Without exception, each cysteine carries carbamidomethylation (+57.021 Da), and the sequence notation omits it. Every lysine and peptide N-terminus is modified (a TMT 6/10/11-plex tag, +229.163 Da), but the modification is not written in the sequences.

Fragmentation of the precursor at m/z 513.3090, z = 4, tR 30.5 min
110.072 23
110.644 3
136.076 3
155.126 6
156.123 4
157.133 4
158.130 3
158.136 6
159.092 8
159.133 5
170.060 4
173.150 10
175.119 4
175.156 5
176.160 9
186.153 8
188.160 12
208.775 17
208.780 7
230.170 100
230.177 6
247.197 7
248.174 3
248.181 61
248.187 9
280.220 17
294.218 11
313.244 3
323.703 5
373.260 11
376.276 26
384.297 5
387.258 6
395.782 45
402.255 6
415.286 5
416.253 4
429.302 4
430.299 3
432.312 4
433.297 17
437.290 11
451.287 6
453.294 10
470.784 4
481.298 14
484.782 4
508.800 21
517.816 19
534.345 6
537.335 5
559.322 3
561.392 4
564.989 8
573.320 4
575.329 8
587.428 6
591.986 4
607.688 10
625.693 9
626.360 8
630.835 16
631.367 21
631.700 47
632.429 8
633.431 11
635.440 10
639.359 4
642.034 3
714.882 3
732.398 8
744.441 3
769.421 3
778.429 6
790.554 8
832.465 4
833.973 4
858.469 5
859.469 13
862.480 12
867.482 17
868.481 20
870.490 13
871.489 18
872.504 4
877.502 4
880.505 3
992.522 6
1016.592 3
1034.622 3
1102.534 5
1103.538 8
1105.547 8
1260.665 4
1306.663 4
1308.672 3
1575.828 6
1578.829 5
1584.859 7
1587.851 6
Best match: KWQDEDGKK
Posterior probability: 95%
Mass error: +1.9 ppm; Explained intensity: 32%; Organism: Homo sapiens; Neutral mass: 2049.207 Da; Order taken from the database: G7-K8
Peak annotations:
- y1 +K, 376.276
- y3 +GK, 790.554
- y3²⁺, 395.782
- y4²⁺ +D, 453.294
- y5 +E, 1034.622
- y5²⁺, 517.816
- y6²⁺ +D, 575.329
- y7²⁺ +Q, 639.359
- y8²⁺ +W, 732.398
- b1 +K, 587.428
- b1²⁺, 294.218
- b2²⁺ +W, 387.258
- b3²⁺ +Q, 451.287
- b4 +D, 1016.592
- b4²⁺, 508.800
- b5²⁺ +E, 573.320
- b6 +D, 1260.665
- b6²⁺, 630.835
- Imm-W, 159.092
- tag ion, 230.170

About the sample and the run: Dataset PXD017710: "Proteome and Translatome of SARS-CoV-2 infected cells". Biological source: Homo sapiens. Recorded for this sample: run type: fraction series; material: cells; fraction: 6. The peptides result from digestion with trypsin. Precursors were fragmented using HCD; instrument: Q Exactive HF.